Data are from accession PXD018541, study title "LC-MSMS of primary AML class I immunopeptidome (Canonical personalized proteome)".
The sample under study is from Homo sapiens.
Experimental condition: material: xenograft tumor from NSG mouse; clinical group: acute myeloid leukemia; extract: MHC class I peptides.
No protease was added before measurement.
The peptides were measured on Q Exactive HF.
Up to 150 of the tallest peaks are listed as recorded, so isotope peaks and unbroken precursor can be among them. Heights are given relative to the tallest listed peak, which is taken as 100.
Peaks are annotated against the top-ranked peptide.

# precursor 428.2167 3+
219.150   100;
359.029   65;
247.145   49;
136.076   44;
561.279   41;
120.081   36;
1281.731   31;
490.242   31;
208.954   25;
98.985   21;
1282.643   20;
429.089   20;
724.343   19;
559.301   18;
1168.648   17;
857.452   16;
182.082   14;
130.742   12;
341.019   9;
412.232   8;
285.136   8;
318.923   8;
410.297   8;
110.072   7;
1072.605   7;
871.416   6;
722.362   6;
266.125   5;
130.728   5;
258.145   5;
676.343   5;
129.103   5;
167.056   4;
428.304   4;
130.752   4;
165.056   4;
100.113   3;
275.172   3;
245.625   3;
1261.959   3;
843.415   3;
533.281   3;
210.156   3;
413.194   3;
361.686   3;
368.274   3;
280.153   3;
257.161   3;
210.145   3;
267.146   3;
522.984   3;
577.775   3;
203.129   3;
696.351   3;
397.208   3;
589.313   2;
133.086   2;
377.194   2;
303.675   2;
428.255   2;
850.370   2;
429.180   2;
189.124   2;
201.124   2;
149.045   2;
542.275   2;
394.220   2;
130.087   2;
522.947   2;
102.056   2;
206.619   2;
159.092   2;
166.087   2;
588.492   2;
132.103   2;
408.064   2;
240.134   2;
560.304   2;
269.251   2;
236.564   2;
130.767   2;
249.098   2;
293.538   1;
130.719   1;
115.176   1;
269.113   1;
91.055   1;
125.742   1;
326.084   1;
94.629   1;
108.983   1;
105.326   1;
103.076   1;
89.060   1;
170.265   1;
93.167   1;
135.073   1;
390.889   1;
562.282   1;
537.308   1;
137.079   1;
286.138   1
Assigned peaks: y2 +QK (275.172); y3 +H (412.232); y3²⁺ (206.619); y4 +F (559.301); y4²⁺ (280.153); y5 +Y (722.362); y5²⁺ (361.686); y6²⁺ +A (397.208); b4 (490.242); b4²⁺ (245.625); b5 +A (561.279); b6 +Y (724.343); b7 +F (871.416); y1-H2O (129.103); y1-NH3 (130.087); y2-H2O (257.161); y2-NH3 (258.145); y3-H2O (394.220); y4-NH3 (542.275); a5 (533.281); a6 (696.351); a7 (843.415); parent (1282.643); internal-FHQ (413.194); imm(H) (110.072); imm(F) (120.081); imm(Y) (136.076); imm(Y) iso1 (137.079); y4 iso1 (560.304); b5 iso1 (562.282)
Proposed peptide: ARFDAYFHQK
Certainty: confident, 99%
Close rivals: nothing close
Calculated monoisotopic mass: 1281.6255 Da
Explained intensity: 35%
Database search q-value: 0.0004
Protein: Choline kinase alpha (CHKA, P35790)
Organism: Homo sapiens
Precursor neutral mass: 1281.628 Da
Order taken from the database: A1-D4, Q9-K10